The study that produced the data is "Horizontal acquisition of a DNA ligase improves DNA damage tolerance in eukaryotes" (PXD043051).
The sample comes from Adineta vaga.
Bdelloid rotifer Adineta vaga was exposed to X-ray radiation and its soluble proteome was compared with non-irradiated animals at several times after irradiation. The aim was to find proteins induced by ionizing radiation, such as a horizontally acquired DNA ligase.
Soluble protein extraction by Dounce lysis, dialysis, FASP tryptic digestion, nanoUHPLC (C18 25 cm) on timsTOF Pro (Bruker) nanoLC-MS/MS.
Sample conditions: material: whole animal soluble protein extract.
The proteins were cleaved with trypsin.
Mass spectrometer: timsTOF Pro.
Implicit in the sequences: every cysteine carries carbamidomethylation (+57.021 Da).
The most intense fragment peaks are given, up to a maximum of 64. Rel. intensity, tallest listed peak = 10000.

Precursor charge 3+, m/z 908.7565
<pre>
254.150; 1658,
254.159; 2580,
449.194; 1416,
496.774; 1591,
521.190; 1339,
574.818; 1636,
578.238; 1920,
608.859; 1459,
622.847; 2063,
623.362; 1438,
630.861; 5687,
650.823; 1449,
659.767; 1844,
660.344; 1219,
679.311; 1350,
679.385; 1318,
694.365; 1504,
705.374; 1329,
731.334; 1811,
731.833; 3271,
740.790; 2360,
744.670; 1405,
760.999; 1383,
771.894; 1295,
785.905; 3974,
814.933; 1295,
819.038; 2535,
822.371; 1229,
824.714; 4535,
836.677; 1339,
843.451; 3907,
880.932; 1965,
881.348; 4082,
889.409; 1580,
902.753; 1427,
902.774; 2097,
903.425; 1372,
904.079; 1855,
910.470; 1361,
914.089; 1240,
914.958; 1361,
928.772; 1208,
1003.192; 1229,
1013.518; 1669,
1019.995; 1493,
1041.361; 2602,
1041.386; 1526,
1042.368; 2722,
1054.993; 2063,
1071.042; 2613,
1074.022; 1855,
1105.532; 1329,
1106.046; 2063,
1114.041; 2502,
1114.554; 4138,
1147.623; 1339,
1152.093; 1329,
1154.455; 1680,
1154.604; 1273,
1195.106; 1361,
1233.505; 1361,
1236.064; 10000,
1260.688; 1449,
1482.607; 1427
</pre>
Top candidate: GPVPTAAITHWLYYLCSTDECNR - 0.80; or something else - 0.20
Measured neutral mass: 2723.248 Da
Peak assignments: 1236.064 -> y20++, 881.348 -> y7, 785.905 -> b14++, 1042.368 -> y8 13C, 1041.361 -> y8, 740.790 -> y11++, 622.847 -> b12++, 578.238 -> y4, 1074.022 -> b19++, 1154.455 -> y9, 254.150 -> b3, 902.753 -> parent-H2O+++, 449.194 -> y3, 521.190 -> y8++